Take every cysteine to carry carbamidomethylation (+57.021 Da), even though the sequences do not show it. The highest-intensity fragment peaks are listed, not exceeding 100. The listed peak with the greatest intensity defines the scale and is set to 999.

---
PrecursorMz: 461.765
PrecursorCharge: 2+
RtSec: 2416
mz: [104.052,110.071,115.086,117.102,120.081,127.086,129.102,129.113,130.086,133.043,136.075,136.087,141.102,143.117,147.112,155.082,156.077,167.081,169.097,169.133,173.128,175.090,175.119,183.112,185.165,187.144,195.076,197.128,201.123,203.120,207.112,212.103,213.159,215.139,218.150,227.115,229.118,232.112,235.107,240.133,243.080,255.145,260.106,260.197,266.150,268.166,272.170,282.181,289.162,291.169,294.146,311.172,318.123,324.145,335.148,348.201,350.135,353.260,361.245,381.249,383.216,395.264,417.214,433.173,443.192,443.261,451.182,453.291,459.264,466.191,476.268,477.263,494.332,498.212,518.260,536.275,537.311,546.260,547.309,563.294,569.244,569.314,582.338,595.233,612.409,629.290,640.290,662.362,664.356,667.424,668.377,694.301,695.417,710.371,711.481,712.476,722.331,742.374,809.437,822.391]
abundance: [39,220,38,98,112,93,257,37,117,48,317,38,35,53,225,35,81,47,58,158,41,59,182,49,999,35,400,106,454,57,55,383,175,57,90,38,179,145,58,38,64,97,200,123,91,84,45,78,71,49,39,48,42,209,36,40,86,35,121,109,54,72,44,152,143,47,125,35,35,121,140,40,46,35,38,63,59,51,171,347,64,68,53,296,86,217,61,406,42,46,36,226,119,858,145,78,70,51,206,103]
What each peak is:
147.112,y1
260.197,y2
361.245,y3
476.268,y4
547.309,y5
710.371,y6
809.437,y7
213.159,b2
129.102,y1-H2O
130.086,y1-NH3
185.165,a2
350.135,YAD internal
451.182,YADT internal
136.075,imm Y
Possible peptides:
  LVYADTIK (99%)
PTMs: none | Formula: C43H71N9O13 | Monoisotopic mass: 921.5171 Da | Matched intensity: 32% | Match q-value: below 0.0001 | Neutral mass: 921.515 Da | Residues whose order the peaks leave open: none

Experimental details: Sample species: Homo sapiens. Sample conditions: material: retinal pigment epithelium, organelle-enriched fraction; clinical group: early AMD (Minnesota Grading System stage 2). The digest was prepared with trypsin. Note that the instrument was Orbitrap Fusion Lumos.